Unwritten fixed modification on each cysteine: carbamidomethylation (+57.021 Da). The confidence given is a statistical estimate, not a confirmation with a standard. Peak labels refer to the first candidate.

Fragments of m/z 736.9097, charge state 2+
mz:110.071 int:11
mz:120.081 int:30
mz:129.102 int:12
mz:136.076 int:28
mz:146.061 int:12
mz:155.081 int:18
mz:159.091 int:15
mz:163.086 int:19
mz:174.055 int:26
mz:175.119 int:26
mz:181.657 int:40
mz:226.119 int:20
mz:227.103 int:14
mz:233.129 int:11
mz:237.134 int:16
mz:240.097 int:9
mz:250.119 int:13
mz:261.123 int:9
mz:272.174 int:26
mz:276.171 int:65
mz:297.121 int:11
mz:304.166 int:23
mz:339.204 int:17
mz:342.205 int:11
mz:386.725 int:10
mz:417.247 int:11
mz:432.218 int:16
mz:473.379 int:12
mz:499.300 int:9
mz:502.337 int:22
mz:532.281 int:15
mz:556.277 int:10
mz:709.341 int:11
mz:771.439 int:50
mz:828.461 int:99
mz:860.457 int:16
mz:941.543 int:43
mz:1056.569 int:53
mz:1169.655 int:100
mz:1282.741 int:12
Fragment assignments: 175.119 y1 +R | 276.171 y2 +T | 502.337 y4 +IL | 771.439 y7 +PGD | 828.461 y8 +G | 941.543 y9 +L | 1056.569 y10 +D | 1169.655 y11 +L | 1282.741 y12 +I | 304.166 b2 +W[+3.9949]I | 417.247 b3 +L | 532.281 b4 +D | 163.086 a1 | 155.081 int(GP) | 342.205 int(ILD) | 159.091 W immonium
Interpretation: W[+3.9949]ILDLGPGDILTR (fairly confident, 90%)
PTMs: oxidation to kynurenine on W1
Formula: C67H109N17O20
Calculated monoisotopic mass: 1471.8035 Da
Matched intensity: 60%
Protein match: Probable fatty acid synthase Fas (Fatty acid synthetase) (fas, P95029)
Protein positions: 340-352
Organism: Mycobacterium tuberculosis
Precursor neutral mass: 1471.805 Da
Order not fixed by the main ion series: P7-D9

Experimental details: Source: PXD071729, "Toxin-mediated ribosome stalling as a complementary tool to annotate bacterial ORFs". Sample source (organism): Mycobacterium tuberculosis H37Rv. Proteins were digested with trypsin. Acquisition instrument: Orbitrap Eclipse.